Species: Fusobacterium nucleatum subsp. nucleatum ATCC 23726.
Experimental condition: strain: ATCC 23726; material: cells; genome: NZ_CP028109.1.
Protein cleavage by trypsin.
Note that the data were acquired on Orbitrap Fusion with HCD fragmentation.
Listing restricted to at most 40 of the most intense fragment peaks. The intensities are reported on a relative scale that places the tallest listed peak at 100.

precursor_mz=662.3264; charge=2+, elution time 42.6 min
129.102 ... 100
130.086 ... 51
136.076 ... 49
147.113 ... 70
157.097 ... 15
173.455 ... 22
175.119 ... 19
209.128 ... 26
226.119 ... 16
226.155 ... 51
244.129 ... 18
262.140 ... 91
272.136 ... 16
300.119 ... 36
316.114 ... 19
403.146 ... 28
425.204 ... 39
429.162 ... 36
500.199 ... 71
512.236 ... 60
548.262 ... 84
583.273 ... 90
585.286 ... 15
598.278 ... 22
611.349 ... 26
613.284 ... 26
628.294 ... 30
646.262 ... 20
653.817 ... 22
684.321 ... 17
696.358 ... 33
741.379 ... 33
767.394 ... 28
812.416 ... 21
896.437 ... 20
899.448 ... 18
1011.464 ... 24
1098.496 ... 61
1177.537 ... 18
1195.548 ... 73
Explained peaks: 147.113: y1; 262.140: y2; 425.204: y3; 512.236: y4; 583.273: y5; 696.358: y6; 767.394: y7; 896.437: y8; 1011.464: y9; 1098.496: y10; 1195.548: y11; 598.278: y11 2+; 226.155: b2; 628.294: b6; 741.379: b7; 812.416: b8; 899.448: b9; 1177.537: b11; 129.102: y1-H2O; 130.086: y1-NH3; 244.129: y2-H2O; 209.128: b2-NH3; 653.817: p-NH3 2+; 300.119: internal-PSD; 316.114: internal-DEA; 403.146: internal-SDEA; 429.162: internal-PSDE; 500.199: internal-PSDEA; 613.284: internal-PSDEAI; 136.076: imm(Y)
Interpretation: KPSDEAIASYDK - almost certain
Modifications: none; Molecular formula: C57H90N14O22; Calculated mass: 1322.6354 Da; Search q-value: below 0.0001; From protein: D-galactose/methyl-galactoside binding periplasmic protein MglB (mglB, D5RD12); Protein positions: 128-139; Precursor neutral mass: 1322.638 Da; Residues whose order the peaks leave open: none